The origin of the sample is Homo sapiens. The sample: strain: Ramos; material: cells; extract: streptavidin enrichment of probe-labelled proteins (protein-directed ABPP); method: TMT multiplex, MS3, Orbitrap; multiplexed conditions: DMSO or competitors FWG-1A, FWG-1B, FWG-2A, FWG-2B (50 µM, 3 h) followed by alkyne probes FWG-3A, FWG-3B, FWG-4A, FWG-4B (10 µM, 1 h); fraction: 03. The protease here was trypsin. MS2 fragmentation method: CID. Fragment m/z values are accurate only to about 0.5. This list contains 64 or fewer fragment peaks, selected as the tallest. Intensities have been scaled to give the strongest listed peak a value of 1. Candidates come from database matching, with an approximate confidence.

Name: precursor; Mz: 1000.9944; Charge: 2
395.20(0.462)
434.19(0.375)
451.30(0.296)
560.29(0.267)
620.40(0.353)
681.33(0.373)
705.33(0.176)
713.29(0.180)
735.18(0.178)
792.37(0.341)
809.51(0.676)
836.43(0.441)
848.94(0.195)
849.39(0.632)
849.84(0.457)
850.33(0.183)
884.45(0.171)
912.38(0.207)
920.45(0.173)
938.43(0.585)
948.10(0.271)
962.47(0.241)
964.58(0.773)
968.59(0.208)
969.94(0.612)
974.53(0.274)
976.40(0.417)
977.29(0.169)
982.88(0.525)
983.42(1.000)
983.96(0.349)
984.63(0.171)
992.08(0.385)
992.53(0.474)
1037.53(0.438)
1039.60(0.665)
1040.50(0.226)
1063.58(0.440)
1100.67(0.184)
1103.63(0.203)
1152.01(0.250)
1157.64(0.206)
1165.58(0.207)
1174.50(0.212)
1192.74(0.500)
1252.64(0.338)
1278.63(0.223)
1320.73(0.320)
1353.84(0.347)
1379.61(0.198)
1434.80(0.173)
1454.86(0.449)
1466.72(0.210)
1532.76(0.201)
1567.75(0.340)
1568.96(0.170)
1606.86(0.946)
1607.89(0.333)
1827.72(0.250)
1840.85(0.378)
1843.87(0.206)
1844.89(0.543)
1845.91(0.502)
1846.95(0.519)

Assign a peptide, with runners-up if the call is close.
(+304.21)-ETSTLQVEQNGDYGR, firm

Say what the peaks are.
- y3 +YGR, 395.20
- y6 +NGD, 681.33
- y7 +Q, 809.51
- y8 +E, 938.43
- y9 +V, 1037.53
- y10 +Q, 1165.58
- y11 +L, 1278.63
- y12 +T, 1379.61
- y13 +S, 1466.72
- y14 +T, 1567.75
- b1 +(+304.21)-E, 434.19
- b5, 836.43
- b6 +Q, 964.58
- b7 +V, 1063.58
- b8 +E, 1192.74
- b9 +Q, 1320.73
- b10 +N, 1434.80
- b12 +GD, 1606.86
- y8-H2O, 920.45
- b4-H2O, 705.33
- p-H2O^2, 992.08
- b12+i, 1607.89

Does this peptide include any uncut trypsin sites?
None.

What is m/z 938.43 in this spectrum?
The signal at m/z 938.43 is annotated y8: the last 8 residues (EQNGDYGR), charge 1+.

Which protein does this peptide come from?
La-related protein 4 (LARP4, Q71RC2), residues 429 to 443.